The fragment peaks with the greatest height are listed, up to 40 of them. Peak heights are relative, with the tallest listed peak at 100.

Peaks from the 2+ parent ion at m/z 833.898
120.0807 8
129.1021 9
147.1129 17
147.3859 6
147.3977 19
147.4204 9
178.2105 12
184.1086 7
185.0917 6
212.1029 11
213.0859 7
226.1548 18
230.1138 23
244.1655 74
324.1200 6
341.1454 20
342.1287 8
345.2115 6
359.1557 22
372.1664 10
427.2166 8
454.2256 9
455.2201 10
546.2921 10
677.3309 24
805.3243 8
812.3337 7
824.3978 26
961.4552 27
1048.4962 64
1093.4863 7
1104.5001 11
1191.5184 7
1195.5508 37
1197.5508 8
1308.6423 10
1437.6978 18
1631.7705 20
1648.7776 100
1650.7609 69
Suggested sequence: QTEIFSHFMSNTPK
Estimated confidence: 99%
Alternative assignments: none in contention
Chemical formula: C74H111N19O23S | Theoretical neutral mass: 1665.7821 Da | Bonds covered: 11 of 13 | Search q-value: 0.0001 | Protein's organism: Trichoplusia ni | Stretches of unproven order: Q1-T2, S10-N11
Fragment matches:
120.0807 8 immonium F
129.1021 9 y1-H2O
147.1129 17 y1
147.3859 6 ?
147.3977 19 ?
147.4204 9 ?
178.2105 12 ?
184.1086 7 ?
185.0917 6 ?
212.1029 11 b2-H2O
213.0859 7 b2-NH3
226.1548 18 y2-H2O
230.1138 23 b2
244.1655 74 y2
324.1200 6 ?
341.1454 20 b3-H2O
342.1287 8 b3-NH3
345.2115 6 y3
359.1557 22 b3
372.1664 10 int FSH
427.2166 8 ?
454.2256 9 b4-H2O
455.2201 10 b4-NH3
546.2921 10 y5
677.3309 24 y6
805.3243 8 ?
812.3337 7 ?
824.3978 26 y7
961.4552 27 y8
1048.4962 64 y9
1093.4863 7 ?
1104.5001 11 ?
1191.5184 7 b10-NH3
1195.5508 37 y10
1197.5508 8 ?
1308.6423 10 y11
1437.6978 18 y12
1631.7705 20 ?
1648.7776 100 ?
1650.7609 69 ?

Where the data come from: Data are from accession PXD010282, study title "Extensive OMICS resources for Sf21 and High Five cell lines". Organisms in this study: Spodoptera frugiperda and Trichoplusia ni. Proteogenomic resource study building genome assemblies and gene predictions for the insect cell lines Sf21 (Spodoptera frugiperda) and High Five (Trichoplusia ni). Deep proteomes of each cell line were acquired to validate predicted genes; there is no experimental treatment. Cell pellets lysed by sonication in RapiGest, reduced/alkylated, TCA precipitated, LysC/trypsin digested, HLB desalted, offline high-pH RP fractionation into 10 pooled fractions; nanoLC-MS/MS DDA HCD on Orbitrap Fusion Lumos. Experimental condition: strain: High Five; material: cells; extract: tryptic peptides, high pH reversed-phase prefractionated; method: MaxQuant Andromeda peak list, HCD FTMS. The peptides come from proteins digested with trypsin. Charge deconvolution was applied to those fragments whose charge was readable.